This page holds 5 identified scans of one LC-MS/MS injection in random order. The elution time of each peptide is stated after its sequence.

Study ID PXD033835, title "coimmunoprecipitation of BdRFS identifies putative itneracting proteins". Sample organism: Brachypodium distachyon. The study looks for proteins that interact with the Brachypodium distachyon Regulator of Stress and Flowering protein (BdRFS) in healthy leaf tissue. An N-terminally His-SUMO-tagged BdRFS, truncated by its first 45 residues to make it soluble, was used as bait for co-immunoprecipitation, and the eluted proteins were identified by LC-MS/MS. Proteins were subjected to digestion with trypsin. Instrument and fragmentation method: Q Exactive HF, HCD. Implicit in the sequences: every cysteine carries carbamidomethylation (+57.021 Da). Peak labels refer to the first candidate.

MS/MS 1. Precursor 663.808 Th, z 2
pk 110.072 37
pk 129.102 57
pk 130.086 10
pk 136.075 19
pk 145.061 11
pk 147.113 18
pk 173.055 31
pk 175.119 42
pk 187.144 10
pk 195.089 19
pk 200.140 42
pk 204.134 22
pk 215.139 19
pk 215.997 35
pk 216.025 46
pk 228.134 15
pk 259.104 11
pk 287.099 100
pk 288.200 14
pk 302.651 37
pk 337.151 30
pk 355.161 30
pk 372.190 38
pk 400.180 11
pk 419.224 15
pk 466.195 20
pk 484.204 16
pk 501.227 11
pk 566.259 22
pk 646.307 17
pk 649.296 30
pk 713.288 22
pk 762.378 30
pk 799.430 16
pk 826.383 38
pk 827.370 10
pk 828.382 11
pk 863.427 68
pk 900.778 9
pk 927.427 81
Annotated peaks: 147.113 -> y1 +K, 204.134 -> y2 +G, 419.224 -> y4 +NT, 566.259 -> y5 +M(ox), 713.288 -> y6 +M(ox), 826.383 -> y7 +L, 927.427 -> y8 +T, 173.055 -> b2 +GD, 287.099 -> b3 +N, 400.180 -> b4 +I, 501.227 -> b5 +T, 129.102 -> y1-18, 130.086 -> y1-17, 649.296 -> y6-64, 762.378 -> y7-64, 863.427 -> y8-64, 484.204 -> b5-17, 145.061 -> a2, 259.104 -> a3, 372.190 -> a4
Peptide candidates:
1) GDNITLM(ox)M(ox)NTGK | 99%
Retention time: 8.7 min

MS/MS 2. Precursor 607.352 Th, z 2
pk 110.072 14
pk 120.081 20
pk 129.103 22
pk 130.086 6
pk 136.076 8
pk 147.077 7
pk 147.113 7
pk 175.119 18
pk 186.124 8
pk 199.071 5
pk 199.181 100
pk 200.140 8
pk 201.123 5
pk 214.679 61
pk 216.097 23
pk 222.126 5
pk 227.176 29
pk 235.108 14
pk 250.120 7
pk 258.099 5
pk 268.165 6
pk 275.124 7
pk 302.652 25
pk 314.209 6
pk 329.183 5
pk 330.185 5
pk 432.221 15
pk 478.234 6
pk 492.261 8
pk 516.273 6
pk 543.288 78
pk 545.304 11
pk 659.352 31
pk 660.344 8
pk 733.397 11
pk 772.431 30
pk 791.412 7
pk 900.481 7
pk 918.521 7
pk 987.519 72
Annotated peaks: 147.077 -> y1 +Q, 432.221 -> y3 +RE, 545.304 -> y4 +I, 659.352 -> y5 +N, 772.431 -> y6 +L, 900.481 -> y7 +Q, 987.519 -> y8 +S, 227.176 -> b2 +LI, 314.209 -> b3 +S, 199.181 -> a2, 201.123 -> internal IS, 216.097 -> internal SQ, 329.183 -> internal ISQ
Peptide candidates:
1) LISQLNIREQ | 99%
Retention time: 17.0 min

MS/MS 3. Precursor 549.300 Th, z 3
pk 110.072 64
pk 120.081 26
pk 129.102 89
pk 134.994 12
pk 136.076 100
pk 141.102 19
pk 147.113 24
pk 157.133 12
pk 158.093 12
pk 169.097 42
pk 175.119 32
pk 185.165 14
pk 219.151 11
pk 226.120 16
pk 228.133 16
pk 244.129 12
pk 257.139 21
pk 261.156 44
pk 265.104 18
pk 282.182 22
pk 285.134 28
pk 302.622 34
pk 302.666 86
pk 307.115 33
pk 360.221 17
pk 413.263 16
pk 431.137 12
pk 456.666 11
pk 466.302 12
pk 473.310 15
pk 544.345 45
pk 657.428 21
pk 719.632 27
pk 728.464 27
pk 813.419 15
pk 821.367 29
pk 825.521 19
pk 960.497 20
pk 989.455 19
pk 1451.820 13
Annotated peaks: 147.113 -> y1 +K, 261.156 -> y2 +N, 360.221 -> y3 +V, 473.310 -> y4 +L, 544.345 -> y5 +A, 657.428 -> y6 +I, 728.464 -> y7 +A, 825.521 -> y8 +P, 413.263 -> y8(2+), 821.367 -> b7, 989.455 -> b9 +PA, 129.102 -> y1-18, 244.129 -> y2-17, 282.182 -> internal PAI, 466.302 -> internal PAIAL, 136.076 -> Y immonium
Peptide candidates:
1) VKDEEGYPAIALVNK | 99%
Retention time: 18.0 min

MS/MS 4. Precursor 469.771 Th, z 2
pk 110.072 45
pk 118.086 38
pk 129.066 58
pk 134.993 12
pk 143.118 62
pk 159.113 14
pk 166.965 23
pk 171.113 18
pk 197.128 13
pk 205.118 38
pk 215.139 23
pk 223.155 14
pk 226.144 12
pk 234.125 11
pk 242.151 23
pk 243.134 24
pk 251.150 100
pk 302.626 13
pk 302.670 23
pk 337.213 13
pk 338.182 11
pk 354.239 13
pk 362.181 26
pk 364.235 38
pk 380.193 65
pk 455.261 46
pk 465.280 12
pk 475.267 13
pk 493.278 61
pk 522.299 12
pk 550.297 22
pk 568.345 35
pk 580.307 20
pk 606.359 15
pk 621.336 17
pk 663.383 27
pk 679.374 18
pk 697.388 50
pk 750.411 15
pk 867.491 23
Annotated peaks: 118.086 -> y1 +V, 205.118 -> y2 +S, 455.261 -> y4 +HL, 568.345 -> y5 +L, 697.388 -> y6 +E, 867.491 -> y8 +GL, 129.066 -> b2 +AG, 242.151 -> b3 +L, 621.336 -> b6 +ELH, 679.374 -> y6-18, 338.182 -> internal HLS, 362.181 -> internal ELH-18, 364.235 -> internal LHL, 380.193 -> internal ELH, 493.278 -> internal LELH, 110.072 -> H immonium
Peptide candidates:
1) AGLELHLSV | 99%
Retention time: 24.5 min

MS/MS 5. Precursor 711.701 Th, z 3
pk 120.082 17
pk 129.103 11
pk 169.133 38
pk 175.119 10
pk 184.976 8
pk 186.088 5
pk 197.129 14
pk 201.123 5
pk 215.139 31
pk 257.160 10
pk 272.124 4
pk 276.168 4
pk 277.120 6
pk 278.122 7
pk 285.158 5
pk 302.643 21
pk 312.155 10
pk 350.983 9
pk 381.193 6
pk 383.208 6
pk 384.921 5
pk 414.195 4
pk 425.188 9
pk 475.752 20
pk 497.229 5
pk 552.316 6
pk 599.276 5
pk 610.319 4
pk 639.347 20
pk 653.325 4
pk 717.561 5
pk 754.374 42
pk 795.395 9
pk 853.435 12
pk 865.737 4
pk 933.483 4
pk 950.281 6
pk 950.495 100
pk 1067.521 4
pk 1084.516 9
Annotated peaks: 175.119 -> y1 +R, 276.168 -> y2 +T, 552.316 -> y4 +YL, 639.347 -> y5 +S, 754.374 -> y6 +D, 853.435 -> y7 +V, 950.495 -> y8 +P, 475.752 -> y8(2+), 186.088 -> b3 +AGG, 285.158 -> b4 +V, 414.195 -> b5 +E, 599.276 -> b8 +GGA, 1084.516 -> b13, 795.395 -> b10-18, 257.160 -> a4, 169.133 -> internal VP-28, 197.129 -> internal VP, 201.123 -> internal TV, 215.139 -> internal LT, 272.124 -> internal VDG, 312.155 -> internal PVD
Peptide candidates:
1) AGGVEGGALTVDGVPVDSYLTR | 99%
Retention time: 26.2 min